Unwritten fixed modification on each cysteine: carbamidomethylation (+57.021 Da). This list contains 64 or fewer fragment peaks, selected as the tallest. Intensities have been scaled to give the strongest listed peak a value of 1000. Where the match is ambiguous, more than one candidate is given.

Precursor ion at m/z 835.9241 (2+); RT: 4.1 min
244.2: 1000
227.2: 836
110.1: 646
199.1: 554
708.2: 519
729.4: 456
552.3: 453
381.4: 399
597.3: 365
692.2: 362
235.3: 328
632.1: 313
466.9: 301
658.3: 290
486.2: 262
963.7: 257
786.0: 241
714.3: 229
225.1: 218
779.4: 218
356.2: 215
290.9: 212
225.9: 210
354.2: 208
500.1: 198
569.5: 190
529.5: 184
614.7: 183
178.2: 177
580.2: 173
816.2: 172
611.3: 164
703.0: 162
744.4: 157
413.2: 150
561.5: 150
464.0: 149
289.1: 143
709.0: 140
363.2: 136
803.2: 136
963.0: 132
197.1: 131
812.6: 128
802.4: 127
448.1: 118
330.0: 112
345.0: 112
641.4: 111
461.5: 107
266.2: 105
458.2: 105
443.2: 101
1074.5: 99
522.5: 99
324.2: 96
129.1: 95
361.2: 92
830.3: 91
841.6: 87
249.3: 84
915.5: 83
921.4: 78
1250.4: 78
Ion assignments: y_2 (244.2) | y_3 (381.4) | y_5 (632.1) | y_6 (729.4) | y_7 (816.2) | y_8 (963.7) | y_11(2+) (658.3) | y_13(2+) (779.4) | b_2 (227.2) | b_3 (356.2) | b_4 (443.2) | b_5 (580.2) | b_6 (708.2) | y_1-H2O (129.1) | y_3-H2O (363.2) | y_9-NH3 (1074.5) | a_2 (199.1) | a_5 (552.3) | immonium H (110.1)
Match: ILESHQFSPHNHPK
ID confidence: very strong, 99%
Modified residues: none | Error: +0.7 ppm | Matched intensity: 49% | Bonds covered: 11 of 13

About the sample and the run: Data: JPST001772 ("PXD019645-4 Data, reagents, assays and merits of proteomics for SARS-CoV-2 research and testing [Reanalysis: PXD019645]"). The enzyme used for digestion was trypsin. Spectra were acquired on Orbitrap Fusion Lumos. Fragment tolerance: 0.5 m/z.